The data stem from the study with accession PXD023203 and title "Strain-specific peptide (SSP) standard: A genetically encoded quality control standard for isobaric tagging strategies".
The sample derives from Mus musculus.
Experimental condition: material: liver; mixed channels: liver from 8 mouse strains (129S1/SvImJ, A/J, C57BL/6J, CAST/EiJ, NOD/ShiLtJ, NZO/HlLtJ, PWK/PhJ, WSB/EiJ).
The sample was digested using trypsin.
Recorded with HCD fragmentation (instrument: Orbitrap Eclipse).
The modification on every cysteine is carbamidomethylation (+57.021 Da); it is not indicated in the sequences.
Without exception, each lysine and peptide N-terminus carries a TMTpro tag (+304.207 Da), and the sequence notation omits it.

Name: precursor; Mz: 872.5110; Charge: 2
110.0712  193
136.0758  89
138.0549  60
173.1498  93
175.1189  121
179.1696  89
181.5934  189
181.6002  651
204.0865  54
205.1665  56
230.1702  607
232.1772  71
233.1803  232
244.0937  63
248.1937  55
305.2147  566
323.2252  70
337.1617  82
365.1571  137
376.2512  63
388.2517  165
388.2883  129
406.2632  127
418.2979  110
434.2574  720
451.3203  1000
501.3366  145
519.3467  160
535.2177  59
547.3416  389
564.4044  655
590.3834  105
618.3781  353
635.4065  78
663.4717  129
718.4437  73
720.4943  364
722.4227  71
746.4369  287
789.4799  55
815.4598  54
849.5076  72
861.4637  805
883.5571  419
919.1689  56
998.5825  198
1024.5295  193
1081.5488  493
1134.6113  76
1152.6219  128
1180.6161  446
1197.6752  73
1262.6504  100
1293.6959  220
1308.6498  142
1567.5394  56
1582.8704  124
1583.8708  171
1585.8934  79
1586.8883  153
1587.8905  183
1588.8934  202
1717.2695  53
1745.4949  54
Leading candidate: T[+27.9949]IAQDYGVLK
Certainty: 80%
Measured neutral mass: 1743.007 Da
Annotated peaks:
- y1, 451.3203
- y2, 564.4044
- y3, 663.4717
- y4, 720.4943
- y5, 883.5571
- y6, 998.5825
- y8, 1197.6752
- b1, 434.2574
- b2, 547.3416
- b3, 618.3781
- b4, 746.4369
- b5, 861.4637
- b6, 1024.5295
- b7, 1081.5488
- b8, 1180.6161
- b9, 1293.6959
- a1, 406.2632
- a2, 519.3467
- a3, 590.3834
- a4, 718.4437
- a8, 1152.6219
- internal QD, 244.0937
- imm(Y), 136.0758
- intact tag, 305.2147